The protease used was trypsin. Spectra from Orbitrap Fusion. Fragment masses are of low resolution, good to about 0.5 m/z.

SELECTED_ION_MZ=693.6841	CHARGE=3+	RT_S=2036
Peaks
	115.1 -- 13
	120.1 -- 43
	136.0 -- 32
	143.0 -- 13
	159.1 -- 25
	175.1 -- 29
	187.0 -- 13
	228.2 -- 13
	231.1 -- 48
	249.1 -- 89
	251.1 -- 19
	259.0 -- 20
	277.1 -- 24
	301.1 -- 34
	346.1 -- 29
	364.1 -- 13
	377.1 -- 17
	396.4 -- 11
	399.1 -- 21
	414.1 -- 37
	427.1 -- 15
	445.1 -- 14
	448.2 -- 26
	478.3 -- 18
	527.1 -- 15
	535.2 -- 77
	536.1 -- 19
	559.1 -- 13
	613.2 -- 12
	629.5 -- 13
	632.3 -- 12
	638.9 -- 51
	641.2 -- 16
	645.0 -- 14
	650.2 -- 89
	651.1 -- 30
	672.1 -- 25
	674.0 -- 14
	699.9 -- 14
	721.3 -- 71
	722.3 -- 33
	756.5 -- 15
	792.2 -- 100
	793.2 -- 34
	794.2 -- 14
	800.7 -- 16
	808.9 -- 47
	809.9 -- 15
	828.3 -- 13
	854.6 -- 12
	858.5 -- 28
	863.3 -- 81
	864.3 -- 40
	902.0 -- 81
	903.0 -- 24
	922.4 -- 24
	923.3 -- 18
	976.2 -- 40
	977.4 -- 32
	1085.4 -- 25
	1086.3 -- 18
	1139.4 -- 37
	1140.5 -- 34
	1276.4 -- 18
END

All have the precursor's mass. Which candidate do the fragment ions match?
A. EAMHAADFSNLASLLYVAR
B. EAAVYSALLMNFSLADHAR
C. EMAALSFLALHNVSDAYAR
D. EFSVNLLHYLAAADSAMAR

The answer is D, EFSVNLLHYLAAADSAMAR.

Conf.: 99%
Ions assigned: 120.1 [immonium F], 136.0 [immonium Y], 175.1 [y1], 249.1 [a2], 259.0 [b2-H2O], 277.1 [b2], 346.1 [b3-H2O or b6++], 364.1 [b3], 377.1 [y3], 445.1 [b4-H2O], 448.2 [y4], 535.2 [y5], 536.1 [y5 13C], 559.1 [b5-H2O], 632.3 [y6-H2O], 638.9 [y12++], 650.2 [y6], 651.1 [y6 13C], 672.1 [b6-H2O], 721.3 [y7], 722.3 [y7 13C], 792.2 [y8], 793.2 [y8 13C], 808.9 [y15++], 858.5 [y16++], 863.3 [y9], 864.3 [y9 13C], 902.0 [y17++], 922.4 [b8-H2O], 1139.4 [y11], 1140.5 [y11 13C], 1276.4 [y12]